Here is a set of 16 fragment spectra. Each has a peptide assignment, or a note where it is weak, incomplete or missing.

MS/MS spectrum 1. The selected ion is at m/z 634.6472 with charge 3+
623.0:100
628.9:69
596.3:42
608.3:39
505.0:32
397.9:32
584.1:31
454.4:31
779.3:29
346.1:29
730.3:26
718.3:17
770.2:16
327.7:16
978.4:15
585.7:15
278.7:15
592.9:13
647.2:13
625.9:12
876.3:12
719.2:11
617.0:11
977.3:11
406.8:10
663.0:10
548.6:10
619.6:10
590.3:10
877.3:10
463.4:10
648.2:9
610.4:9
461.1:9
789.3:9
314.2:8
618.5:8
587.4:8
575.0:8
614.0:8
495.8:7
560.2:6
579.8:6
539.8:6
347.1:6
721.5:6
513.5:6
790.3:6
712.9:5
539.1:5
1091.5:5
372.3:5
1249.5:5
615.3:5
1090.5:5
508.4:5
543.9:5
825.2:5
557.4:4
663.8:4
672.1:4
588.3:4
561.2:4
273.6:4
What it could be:
1. (+229.16)-SRT(+79.97)ASLTSAASVDGNR (0.50)
2. (+229.16)-S(+79.97)RTASLTSAASVDGNR (0.50)
Fragment ions under the best match: y(3) at 346.1, y(4) at 461.1, y(5) at 560.2, y(6) at 647.2, y(7) at 718.3, y(8) at 789.3, y(9) at 876.3, y(10) at 977.3, y(11) at 1090.5, b(3)^2+ at 327.7, b(5)^2+ at 406.8, b(6)^2+ at 463.4, b(8)^2+ at 557.4, b(9)^2+ at 592.9, b(12)^2+ at 721.5, b(13)^2+ at 779.3, b(3)-H3PO4^2+ at 278.7, b(4)-H3PO4^2+ at 314.2, b(8)-H3PO4^2+ at 508.4, b(9)-H3PO4^2+ at 543.9, b(10)-H3PO4^2+ at 579.8, b(11)-H3PO4^2+ at 623.0, b(13)-H3PO4^2+ at 730.3, y(8) isotope at 790.3

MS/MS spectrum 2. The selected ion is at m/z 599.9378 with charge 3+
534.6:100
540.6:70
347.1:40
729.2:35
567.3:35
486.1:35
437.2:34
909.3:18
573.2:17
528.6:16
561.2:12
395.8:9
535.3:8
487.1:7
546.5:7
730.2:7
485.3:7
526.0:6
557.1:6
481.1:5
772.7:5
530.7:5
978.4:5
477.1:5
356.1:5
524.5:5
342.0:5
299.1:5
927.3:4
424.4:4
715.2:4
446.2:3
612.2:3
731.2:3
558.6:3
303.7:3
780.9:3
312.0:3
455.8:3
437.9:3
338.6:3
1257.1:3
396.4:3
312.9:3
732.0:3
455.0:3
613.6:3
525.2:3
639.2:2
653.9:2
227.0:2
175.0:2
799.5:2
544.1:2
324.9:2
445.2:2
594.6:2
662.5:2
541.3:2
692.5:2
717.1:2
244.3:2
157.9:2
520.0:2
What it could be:
1. (+229.16)-TRHS(+79.97)PT(+79.97)PQQSNR (0.45)
2. (+229.16)-TRHS(+79.97)PTPQQS(+79.97)NR (0.30)
3. (+229.16)-T(+79.97)RHSPT(+79.97)PQQSNR (0.20)
Fragment ions under the best match: y(1) at 175.0, y(6) at 729.2, y(8)-H3PO4 at 909.3, b(4)-H3PO4^2+ at 347.1, b(5)-H3PO4^2+ at 395.8, b(6)-H3PO4^2+ at 486.1, p-H3PO4^3+ at 567.3, y(6) isotope at 730.2

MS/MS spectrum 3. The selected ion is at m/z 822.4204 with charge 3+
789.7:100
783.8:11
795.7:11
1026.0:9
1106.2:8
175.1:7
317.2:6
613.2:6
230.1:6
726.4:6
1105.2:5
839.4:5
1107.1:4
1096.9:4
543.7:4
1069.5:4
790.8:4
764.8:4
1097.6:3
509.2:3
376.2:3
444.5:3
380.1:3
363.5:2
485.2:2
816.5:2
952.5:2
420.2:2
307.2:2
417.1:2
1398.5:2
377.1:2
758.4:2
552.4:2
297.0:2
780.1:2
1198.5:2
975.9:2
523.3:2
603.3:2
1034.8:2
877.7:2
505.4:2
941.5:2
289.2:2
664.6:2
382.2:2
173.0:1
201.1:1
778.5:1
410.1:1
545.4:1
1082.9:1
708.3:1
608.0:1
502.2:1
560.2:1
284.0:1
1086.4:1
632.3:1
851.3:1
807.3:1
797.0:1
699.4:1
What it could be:
1. (+229.16)-SPAQILISLES(+79.97)EERGELER (0.75)
2. (+229.16)-SPAQILIS(+79.97)LESEERGELER (0.25)
Fragment ions under the best match: y(1) at 175.1, y(3) at 417.1, y(6)^2+ at 380.1, y(8)^2+ at 509.2, b(1) at 317.2, b(3) at 485.2, b(4) at 613.2, b(4)^2+ at 307.2, b(5) at 726.4, b(6) at 839.4, y(9)-H3PO4^2+ at 543.7, y(13)-H3PO4^2+ at 764.8, y(18)-H3PO4^2+ at 1026.0, p-H3PO4^3+ at 789.7, p-H2O^3+ at 816.5

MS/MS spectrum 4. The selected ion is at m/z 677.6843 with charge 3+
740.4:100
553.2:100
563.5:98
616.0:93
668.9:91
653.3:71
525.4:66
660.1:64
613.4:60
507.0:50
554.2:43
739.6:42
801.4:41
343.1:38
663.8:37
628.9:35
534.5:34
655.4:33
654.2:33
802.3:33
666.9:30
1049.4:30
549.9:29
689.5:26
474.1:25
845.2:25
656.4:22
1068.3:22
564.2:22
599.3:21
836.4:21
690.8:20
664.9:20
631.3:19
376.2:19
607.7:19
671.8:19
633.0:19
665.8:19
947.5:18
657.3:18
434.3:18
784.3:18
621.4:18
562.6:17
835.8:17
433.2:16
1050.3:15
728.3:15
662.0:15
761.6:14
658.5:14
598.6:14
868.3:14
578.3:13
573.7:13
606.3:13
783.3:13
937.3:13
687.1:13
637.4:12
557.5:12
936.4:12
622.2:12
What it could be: no peptide assigned

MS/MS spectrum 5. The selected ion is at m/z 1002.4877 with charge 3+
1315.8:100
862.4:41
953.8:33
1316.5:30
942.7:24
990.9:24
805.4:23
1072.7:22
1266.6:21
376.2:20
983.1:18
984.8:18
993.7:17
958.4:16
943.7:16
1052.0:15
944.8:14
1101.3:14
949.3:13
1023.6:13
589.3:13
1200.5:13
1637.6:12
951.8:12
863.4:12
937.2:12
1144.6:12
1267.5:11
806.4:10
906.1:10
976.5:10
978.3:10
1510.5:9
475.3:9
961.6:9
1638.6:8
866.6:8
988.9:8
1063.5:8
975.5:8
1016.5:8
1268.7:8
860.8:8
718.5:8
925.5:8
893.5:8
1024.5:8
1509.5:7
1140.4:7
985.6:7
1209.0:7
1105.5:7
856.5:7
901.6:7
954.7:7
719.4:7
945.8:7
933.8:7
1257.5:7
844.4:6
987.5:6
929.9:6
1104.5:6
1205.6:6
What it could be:
1. (+229.16)-QEPS(+79.97)SQGSQSALQTYELGSENVK(+229.16) (0.30)
2. (+229.16)-QEPSS(+79.97)QGSQSALQTYELGSENVK(+229.16) (0.25)
3. (+229.16)-QEPSSQGSQSALQT(+79.97)YELGSENVK(+229.16) (0.15)
4. (+229.16)-QEPSSQGSQS(+79.97)ALQTYELGSENVK(+229.16) (0.15)
5. other (0.15)
Fragment ions under the best match: y(1) at 376.2, y(2) at 475.3, y(3) at 589.3, y(4) at 718.5, y(5) at 805.4, y(6) at 862.4, y(7) at 975.5, y(8) at 1104.5, b(12) at 1509.5, b(13) at 1637.6, b(15)^2+ at 951.8, b(17)^2+ at 1072.7, b(18)^2+ at 1101.3, b(19)^2+ at 1144.6, b(20)^2+ at 1209.0, b(22)^2+ at 1315.8, y(6)-H2O at 844.4, y(7)-NH3 at 958.4, y(16)-H2O^2+ at 983.1, b(6)-NH3 at 949.3, b(7)-H3PO4 at 925.5, b(9)-H3PO4 at 1140.4, b(14)-H2O^2+ at 860.8, b(17)-H3PO4^2+ at 1023.6, b(17)-H2O^2+ at 1063.5, b(18)-H3PO4^2+ at 1052.0, b(20)-H2O^2+ or b(20)-NH3^2+ at 1200.5, y(5) isotope at 806.4, y(6) isotope at 863.4, b(13) isotope at 1638.6

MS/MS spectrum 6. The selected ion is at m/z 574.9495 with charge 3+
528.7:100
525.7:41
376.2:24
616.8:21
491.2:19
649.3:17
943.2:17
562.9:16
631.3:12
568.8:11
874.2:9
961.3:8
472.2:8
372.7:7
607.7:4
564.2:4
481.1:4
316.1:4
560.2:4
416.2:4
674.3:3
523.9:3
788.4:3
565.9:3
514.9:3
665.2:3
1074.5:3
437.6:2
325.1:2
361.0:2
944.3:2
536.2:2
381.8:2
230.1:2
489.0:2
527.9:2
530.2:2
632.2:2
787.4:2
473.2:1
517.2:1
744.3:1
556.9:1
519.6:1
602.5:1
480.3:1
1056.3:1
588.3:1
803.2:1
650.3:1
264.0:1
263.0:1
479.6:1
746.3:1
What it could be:
1. (+229.16)-SS(+79.97)FDGASLASDK(+229.16) (0.55)
2. (+229.16)-S(+79.97)SFDGASLASDK(+229.16) (0.40)
Fragment ions under the best match: y(1) at 376.2, y(2) at 491.2, y(4) at 649.3, y(5)^2+ at 381.8, b(6) at 874.2, b(6)^2+ at 437.6, b(7) at 961.3, b(7)^2+ at 481.1, b(10)^2+ at 616.8, b(11)^2+ at 674.3, y(3)-H2O at 560.2, y(6)-H2O^2+ at 416.2, b(7)-H2O at 943.2, b(7)-H2O^2+ at 472.2, b(8)-H2O^2+ at 528.7, b(9)-H2O^2+ at 564.2, b(10)-H2O^2+ at 607.7, b(11)-H2O^2+ at 665.2, b(3) or y(4)-H2O at 631.3, p-H2O^3+ at 568.8, y(4) isotope at 650.3, b(7)-H2O isotope at 944.3

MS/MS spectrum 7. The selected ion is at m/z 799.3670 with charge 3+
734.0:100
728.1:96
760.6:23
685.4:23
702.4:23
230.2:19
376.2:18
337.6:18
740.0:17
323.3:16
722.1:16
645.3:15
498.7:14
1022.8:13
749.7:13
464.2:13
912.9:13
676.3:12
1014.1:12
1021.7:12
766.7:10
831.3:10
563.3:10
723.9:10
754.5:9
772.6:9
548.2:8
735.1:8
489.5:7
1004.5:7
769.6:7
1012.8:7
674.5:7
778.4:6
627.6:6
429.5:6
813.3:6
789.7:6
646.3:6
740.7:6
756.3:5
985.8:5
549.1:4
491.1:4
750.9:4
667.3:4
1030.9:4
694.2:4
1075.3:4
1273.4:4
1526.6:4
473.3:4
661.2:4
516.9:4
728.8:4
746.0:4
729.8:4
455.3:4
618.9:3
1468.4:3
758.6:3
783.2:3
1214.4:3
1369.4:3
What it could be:
1. (+229.16)-SK(+229.16)PSS(+79.97)S(+79.97)EEDEGPGDK(+229.16) (0.25)
2. (+229.16)-SK(+229.16)PS(+79.97)S(+79.97)SEEDEGPGDK(+229.16) (0.25)
3. (+229.16)-SK(+229.16)PS(+79.97)SS(+79.97)EEDEGPGDK(+229.16) (0.25)
4. (+229.16)-S(+79.97)K(+229.16)PSSS(+79.97)EEDEGPGDK(+229.16) (0.10)
5. other (0.15)
Fragment ions under the best match: y(1) at 376.2, y(2) at 491.1, y(3) at 548.2, y(4) at 645.3, y(4)^2+ at 323.3, y(5) at 702.4, y(6) at 831.3, y(8) at 1075.3, b(2) at 674.5, b(2)^2+ at 337.6, b(9)^2+ at 783.2, y(5)-NH3 at 685.4, y(10)-H3PO4 at 1273.4, b(3)-NH3 at 754.5, b(5)-H3PO4^2+ at 464.2, b(9)-H3PO4^2+ at 734.0, p-H3PO4^3+ at 766.7, y(4) isotope at 646.3

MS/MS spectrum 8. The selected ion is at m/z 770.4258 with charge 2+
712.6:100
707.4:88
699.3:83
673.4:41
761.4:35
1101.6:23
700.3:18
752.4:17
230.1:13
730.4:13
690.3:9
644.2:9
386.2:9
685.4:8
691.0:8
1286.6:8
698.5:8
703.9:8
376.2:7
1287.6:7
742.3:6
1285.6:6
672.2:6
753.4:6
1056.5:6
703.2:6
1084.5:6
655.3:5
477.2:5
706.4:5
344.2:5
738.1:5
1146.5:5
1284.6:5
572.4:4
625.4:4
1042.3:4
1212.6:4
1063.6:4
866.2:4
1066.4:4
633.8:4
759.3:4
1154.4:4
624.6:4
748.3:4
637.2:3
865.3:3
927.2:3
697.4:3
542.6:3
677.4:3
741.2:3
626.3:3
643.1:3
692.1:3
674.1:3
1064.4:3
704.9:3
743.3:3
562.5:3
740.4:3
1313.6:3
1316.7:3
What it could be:
1. (+229.16)-RWQS(+79.97)PVTK(+229.16) (0.99)
Fragment ions: y(1) at 376.2, y(2) at 477.2, y(4) at 673.4, y(7) at 1154.4, b(1) at 386.2, b(2) at 572.4, b(6) at 1063.6, y(4)-H2O at 655.3, y(5)-H3PO4 at 742.3, y(7)-H3PO4 at 1056.5, b(7)-H3PO4 at 1066.4, b(7)-H2O at 1146.5, a(3) at 672.2, p-H2O^2+ at 761.4, y(5)-H3PO4 isotope at 743.3, b(6) isotope at 1064.4

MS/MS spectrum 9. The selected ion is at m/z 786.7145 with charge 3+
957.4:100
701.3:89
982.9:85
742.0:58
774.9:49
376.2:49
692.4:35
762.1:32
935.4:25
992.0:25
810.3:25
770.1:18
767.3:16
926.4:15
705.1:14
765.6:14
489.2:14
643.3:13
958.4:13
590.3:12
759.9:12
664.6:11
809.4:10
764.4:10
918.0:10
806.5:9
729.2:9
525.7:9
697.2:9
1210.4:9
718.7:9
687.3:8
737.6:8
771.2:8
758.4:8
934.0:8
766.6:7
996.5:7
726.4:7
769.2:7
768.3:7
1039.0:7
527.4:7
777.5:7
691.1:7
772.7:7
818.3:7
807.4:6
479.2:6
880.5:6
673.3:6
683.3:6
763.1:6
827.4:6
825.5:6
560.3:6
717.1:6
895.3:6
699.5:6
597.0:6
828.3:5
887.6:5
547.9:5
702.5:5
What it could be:
1. (+229.16)-SSDYQFPSS(+79.97)PFTDTLK(+229.16) (0.95)
2. (+229.16)-SSDYQFPS(+79.97)SPFTDTLK(+229.16) (0.05)
Fragment ions under the best match: y(1) at 376.2, y(2) at 489.2, y(3) at 590.3, y(5) at 806.5, y(7)^2+ at 525.7, y(10)^2+ at 701.3, y(11)^2+ at 774.9, b(5) at 810.3, b(6) at 957.4, b(12)^2+ at 827.4, b(15)^2+ at 992.0, y(4)-H2O at 687.3, y(8)-H3PO4^2+ at 560.3, y(10)-H2O^2+ at 692.4, b(9)-H3PO4 at 1210.4, b(12)-H2O^2+ at 818.3, b(14)-H2O^2+ at 926.4, b(15)-H2O^2+ at 982.9, b(14)^2+ or y(6)-H2O at 935.4, b(6) isotope at 958.4

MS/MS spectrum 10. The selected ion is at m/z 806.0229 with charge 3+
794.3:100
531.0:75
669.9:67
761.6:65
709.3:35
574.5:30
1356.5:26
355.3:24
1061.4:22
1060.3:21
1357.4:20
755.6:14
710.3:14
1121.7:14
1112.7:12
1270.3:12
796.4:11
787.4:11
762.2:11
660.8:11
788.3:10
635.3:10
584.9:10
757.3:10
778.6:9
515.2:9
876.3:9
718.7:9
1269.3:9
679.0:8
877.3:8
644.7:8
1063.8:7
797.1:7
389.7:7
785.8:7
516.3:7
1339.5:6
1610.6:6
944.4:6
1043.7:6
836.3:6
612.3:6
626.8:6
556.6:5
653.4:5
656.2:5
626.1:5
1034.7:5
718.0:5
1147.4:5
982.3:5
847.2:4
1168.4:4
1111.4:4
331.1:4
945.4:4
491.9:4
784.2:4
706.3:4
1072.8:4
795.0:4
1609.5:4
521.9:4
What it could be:
1. (+229.16)-EAFEEM(+15.99)EGTSPSS(+79.97)PPPSGVR (0.80)
2. (+229.16)-EAFEEM(+15.99)EGTSPS(+79.97)SPPPSGVR (0.20)
Fragment ions under the best match: y(5) at 515.2, y(6) at 612.3, y(7) at 709.3, y(7)^2+ at 355.3, y(8) at 876.3, y(10) at 1060.3, y(10)^2+ at 531.0, y(11) at 1147.4, y(11)^2+ at 574.5, y(13)^2+ at 653.4, y(14)^2+ at 718.0, b(4) at 706.3, b(6) at 982.3, b(7) at 1111.4, b(8) at 1168.4, b(8)^2+ at 584.9, b(9) at 1269.3, b(9)^2+ at 635.3, b(10) at 1356.5, b(10)^2+ at 679.0, b(19)^2+ at 1121.7, y(8)-H3PO4^2+ at 389.7, b(10)-H2O^2+ at 669.9, b(12)-H2O^2+ at 761.6, b(13)-H3PO4 at 1609.5, b(19)-H2O^2+ at 1112.7, y(7) isotope at 710.3, b(10) isotope at 1357.4

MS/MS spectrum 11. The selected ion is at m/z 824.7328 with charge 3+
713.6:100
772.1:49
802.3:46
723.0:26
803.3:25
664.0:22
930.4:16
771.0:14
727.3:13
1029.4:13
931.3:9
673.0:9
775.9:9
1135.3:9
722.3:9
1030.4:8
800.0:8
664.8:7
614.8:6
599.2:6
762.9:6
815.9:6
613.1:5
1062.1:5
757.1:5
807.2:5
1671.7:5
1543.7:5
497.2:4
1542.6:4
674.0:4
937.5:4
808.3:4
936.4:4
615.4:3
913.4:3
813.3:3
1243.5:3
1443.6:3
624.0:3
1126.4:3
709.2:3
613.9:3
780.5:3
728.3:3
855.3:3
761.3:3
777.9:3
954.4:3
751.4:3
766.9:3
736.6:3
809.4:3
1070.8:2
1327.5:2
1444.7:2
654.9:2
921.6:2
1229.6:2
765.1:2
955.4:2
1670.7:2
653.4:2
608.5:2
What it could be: not identified

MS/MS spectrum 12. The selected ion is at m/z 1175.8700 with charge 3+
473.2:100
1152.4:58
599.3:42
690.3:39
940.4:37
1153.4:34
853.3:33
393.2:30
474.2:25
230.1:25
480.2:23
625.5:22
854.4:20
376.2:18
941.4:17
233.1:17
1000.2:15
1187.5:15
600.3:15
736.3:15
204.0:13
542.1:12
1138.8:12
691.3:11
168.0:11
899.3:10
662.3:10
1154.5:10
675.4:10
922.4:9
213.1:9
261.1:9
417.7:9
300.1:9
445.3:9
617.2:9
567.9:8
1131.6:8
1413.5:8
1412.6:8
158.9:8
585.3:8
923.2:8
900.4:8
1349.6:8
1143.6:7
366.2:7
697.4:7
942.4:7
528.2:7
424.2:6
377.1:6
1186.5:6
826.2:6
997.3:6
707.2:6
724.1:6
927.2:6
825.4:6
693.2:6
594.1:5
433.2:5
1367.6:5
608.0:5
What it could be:
1. (+229.16)-YSPIYSPDPYYASESEYWTYHGS(+79.97)PK(+229.16) (0.99)
Fragment ions: y(1) at 376.2, y(2) at 473.2, y(4) at 697.4, y(5)^2+ at 417.7, y(6) at 997.3, y(17)^2+ at 1187.5, b(1) at 393.2, b(2) at 480.2, b(4) at 690.3, b(5) at 853.3, b(8) at 1152.4, b(9)^2+ at 625.5, b(10) at 1412.6, y(4)-H3PO4 at 599.3, y(4)-H3PO4^2+ at 300.1, y(5)-H3PO4 at 736.3, y(8)-H3PO4 at 1186.5, y(9)-H3PO4 at 1349.6, y(9)-H3PO4^2+ at 675.4, y(14)-H3PO4^2+ at 927.2, b(6)-H2O at 922.4, a(5) at 825.4, b(6) or y(13)^2+ at 940.4, y(16)^2+ or y(17)-H3PO4^2+ at 1138.8, imm W at 158.9, y(1) isotope at 377.1, y(2) isotope at 474.2, y(4)-H3PO4 isotope at 600.3, b(4) isotope at 691.3, b(5) isotope at 854.4, b(8) isotope at 1153.4, b(10) isotope at 1413.5

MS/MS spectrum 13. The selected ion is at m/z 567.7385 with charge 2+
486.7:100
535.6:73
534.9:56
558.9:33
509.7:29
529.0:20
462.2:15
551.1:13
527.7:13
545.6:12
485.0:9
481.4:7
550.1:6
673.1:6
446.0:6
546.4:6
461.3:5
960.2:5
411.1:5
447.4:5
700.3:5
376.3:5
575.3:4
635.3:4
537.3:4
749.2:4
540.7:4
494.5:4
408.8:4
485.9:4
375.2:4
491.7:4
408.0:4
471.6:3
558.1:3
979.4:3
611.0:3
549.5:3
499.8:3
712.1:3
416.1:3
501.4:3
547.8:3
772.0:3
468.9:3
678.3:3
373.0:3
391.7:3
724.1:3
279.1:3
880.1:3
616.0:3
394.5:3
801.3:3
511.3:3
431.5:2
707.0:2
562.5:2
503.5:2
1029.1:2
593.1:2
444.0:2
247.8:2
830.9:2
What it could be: unknown

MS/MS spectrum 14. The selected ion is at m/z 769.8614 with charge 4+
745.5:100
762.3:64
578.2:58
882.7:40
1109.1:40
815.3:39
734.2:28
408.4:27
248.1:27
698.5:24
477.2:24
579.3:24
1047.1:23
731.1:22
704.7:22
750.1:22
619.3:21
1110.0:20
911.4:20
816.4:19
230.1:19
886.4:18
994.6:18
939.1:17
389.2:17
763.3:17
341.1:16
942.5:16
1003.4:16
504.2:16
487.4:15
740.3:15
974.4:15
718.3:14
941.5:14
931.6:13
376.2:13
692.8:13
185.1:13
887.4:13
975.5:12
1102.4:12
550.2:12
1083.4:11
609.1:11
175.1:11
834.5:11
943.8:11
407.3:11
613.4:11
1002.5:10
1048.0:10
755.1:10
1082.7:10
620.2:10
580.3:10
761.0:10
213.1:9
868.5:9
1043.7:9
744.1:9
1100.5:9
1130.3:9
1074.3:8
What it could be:
1. (+229.16)-SC(+57.02)TPSPDQISHRAS(+79.97)LEDAPVDDLTR (0.55)
2. (+229.16)-SC(+57.02)TPSPDQIS(+79.97)HRASLEDAPVDDLTR (0.40)
Fragment ions under the best match: y(1) at 175.1, y(3) at 389.2, y(4) at 504.2, y(5) at 619.3, y(6) at 718.3, y(7) at 815.3, y(7)^2+ at 408.4, y(8) at 886.4, y(16)^2+ at 931.6, b(2) at 477.2, b(3) at 578.2, b(5) at 762.3, b(7) at 974.4, b(8) at 1102.4, y(16)-H3PO4^2+ at 882.7, y(17)-H3PO4^2+ at 939.1, b(14)-H3PO4^2+ at 868.5, b(17)-H3PO4^2+ at 1047.1, b(18)-H3PO4^2+ at 1082.7, y(20)-H3PO4^2+ or y(19)^2+ at 1109.1, p-H3PO4^4+ at 745.5, b(3) isotope at 579.3, y(5) isotope at 620.2, b(5) isotope at 763.3, y(7) isotope at 816.4, y(8) isotope at 887.4

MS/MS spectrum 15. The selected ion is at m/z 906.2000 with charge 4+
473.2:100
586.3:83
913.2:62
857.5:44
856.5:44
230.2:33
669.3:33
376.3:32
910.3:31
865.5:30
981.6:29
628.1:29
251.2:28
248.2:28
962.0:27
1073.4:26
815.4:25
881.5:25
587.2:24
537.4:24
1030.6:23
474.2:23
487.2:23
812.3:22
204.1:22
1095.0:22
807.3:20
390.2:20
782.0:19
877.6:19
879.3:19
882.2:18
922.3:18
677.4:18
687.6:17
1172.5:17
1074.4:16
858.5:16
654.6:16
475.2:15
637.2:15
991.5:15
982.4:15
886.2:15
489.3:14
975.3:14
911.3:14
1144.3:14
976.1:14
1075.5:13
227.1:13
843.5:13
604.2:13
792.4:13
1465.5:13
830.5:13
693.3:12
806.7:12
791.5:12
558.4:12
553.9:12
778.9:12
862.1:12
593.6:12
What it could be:
1. (+229.16)-TSS(+79.97)VPEYVYNLHLVENDFVGGRS(+79.97)PVPK(+229.16) (0.60)
2. (+229.16)-TS(+79.97)SVPEYVYNLHLVENDFVGGRS(+79.97)PVPK(+229.16) (0.25)
3. (+229.16)-T(+79.97)SSVPEYVYNLHLVENDFVGGRS(+79.97)PVPK(+229.16) (0.10)
Fragment ions under the best match: y(1) at 376.3, y(2) at 473.2, y(4) at 669.3, y(8)^2+ at 553.9, y(12)^2+ at 791.5, y(14)^3+ at 604.2, y(15)^2+ at 962.0, y(16)^2+ at 1030.6, y(16)^3+ at 687.6, y(18)^2+ at 1144.3, b(6) at 910.3, b(7) at 1073.4, b(8) at 1172.5, y(15)-H3PO4^2+ at 913.2, y(16)-H3PO4^2+ at 981.6, b(3)-H3PO4 at 487.2, b(4)-H3PO4 at 586.3, a(2) at 390.2, y(2) isotope at 474.2, b(4)-H3PO4 isotope at 587.2, b(6) isotope at 911.3, b(7) isotope at 1074.4

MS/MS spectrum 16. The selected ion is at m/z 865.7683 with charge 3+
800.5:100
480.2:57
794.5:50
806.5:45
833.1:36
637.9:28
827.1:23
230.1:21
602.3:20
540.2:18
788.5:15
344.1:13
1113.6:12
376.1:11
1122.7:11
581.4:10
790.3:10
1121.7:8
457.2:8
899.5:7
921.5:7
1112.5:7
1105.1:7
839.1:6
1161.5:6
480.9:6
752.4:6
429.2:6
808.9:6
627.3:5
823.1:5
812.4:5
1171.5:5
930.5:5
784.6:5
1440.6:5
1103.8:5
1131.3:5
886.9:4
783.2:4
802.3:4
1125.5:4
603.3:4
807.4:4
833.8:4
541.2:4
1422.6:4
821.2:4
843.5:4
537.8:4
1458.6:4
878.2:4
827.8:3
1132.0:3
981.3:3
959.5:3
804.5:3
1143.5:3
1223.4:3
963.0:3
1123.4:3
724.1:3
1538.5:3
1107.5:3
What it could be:
1. (+229.16)-NLTS(+79.97)SS(+79.97)LNDISDK(+229.16)PEK(+229.16) (0.50)
2. (+229.16)-NLT(+79.97)SSS(+79.97)LNDISDK(+229.16)PEK(+229.16) (0.20)
3. (+229.16)-NLTSS(+79.97)S(+79.97)LNDISDK(+229.16)PEK(+229.16) (0.15)
4. (+229.16)-NLTS(+79.97)S(+79.97)SLNDISDK(+229.16)PEK(+229.16) (0.10)
Fragment ions under the best match: y(1) at 376.1, y(3) at 602.3, y(4) at 959.5, y(4)^2+ at 480.2, y(5)^2+ at 537.8, y(6) at 1161.5, y(6)^2+ at 581.4, y(7)^2+ at 637.9, y(10)^2+ at 808.9, b(1) at 344.1, b(2) at 457.2, b(5) at 812.4, y(6)-H2O at 1143.5, y(11)-H3PO4^2+ at 843.5, y(12)-H3PO4^2+ at 886.9, b(3)-H2O at 540.2, b(4)-H3PO4 at 627.3, b(9)-H3PO4 at 1223.4, b(12)-H3PO4 at 1538.5, a(2) at 429.2, p-H3PO4^3+ at 833.1, y(3) isotope at 603.3

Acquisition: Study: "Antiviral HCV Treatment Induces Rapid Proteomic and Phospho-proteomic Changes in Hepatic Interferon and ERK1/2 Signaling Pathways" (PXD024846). The sample was taken from Homo sapiens. The study asks how the liver proteome and phosphoproteome change when chronic hepatitis C is treated with direct-acting antivirals. Paired liver biopsies from 8 patients, taken before and immediately after treatment, were TMT-labelled and analysed for global proteins and phosphopeptides. The mass spectrometer used for acquisition was Orbitrap Fusion. Expect fragment mass errors of up to 0.5 m/z.